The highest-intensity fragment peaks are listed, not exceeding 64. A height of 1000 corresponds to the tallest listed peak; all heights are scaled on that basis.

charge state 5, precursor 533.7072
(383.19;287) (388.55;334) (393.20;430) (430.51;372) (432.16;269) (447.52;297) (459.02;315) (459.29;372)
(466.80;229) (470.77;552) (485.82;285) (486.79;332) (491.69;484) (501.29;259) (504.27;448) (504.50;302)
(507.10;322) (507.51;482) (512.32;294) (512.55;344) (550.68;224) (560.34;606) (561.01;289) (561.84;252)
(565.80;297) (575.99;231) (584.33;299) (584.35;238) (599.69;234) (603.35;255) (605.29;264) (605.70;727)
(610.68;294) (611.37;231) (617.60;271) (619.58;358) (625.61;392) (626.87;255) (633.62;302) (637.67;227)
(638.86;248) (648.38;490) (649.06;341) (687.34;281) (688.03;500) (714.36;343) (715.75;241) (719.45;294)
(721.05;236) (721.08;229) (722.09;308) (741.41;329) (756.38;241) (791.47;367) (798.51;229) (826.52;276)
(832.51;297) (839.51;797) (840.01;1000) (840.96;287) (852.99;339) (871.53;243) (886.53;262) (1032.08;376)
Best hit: LARWGPKMLLLRLEHQFALKED (probable, 90%)
Modifications: none; Calculated mass: 2663.4734 Da; Precursor mass error: +9.8 ppm; Protein match: Lysosomal alpha-mannosidase (Man2b1, O09159); Species: Mus musculus
Annotation:
b14(2+)+i: 840.01
b14(2+): 839.51
b15(3+): 605.70
b8(2+): 470.77
b16(3+): 648.38
y4: 504.27
y17-H2O(2+): 1032.08
b7-H2O: 791.47
b5: 584.33
b18(3+): 721.08

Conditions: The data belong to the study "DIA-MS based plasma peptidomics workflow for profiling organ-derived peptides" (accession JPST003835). The sample was sourced from Mus musculus. The sample: material: liver; extract: endogenous peptide extract. Sample preparation did not include digestion with a protease. For these measurements the instrument was timsTOF HT.